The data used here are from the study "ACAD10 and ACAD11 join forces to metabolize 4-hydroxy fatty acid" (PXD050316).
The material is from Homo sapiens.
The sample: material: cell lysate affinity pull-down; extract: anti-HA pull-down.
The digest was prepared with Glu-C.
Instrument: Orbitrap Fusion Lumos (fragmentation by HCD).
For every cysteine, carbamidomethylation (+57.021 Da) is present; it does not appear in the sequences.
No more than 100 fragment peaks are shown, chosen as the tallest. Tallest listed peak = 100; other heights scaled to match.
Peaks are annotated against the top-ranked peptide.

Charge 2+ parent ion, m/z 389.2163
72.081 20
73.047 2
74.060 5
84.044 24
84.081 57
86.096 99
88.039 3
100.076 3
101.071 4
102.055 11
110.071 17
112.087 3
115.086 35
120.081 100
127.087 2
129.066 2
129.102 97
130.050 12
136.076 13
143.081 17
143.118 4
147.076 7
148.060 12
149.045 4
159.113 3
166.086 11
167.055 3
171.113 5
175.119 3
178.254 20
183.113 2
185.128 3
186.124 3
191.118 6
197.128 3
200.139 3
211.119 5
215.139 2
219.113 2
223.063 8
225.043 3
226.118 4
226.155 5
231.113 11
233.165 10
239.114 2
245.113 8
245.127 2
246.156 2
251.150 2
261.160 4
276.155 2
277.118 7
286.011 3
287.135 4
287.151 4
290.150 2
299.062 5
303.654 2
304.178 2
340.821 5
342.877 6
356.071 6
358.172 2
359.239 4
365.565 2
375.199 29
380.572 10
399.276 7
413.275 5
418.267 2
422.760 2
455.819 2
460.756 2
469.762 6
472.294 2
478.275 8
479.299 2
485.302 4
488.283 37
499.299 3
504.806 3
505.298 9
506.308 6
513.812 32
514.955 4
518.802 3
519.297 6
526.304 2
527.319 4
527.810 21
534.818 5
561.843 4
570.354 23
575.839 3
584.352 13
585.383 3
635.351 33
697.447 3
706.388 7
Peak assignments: imm(F) = 120.081, imm(L/I) = 86.096, y4 = 488.283, a2 = 115.086, y5 = 635.351, y3 = 375.199, imm(E-H2O) = 84.044, b2 = 143.081, y1-H2O = 130.050, y1 = 148.060, imm(E) = 102.055, y6 = 706.388, y2-NH3 = 287.135, imm(R-NH3) = 112.087, y3-NH3 = 358.172, b3 = 290.150
Candidate sequences:
- AAFLARE	0.99
Formula: C35H56N10O10
Theoretical neutral mass: 776.4181 Da
Precursor error: -0.1 ppm
Explained intensity: 41%
Backbone bonds with an ion: 5 of 6
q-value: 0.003
Cleavage: one end was not made by the enzyme
Order not shown by the fragments: A5-R6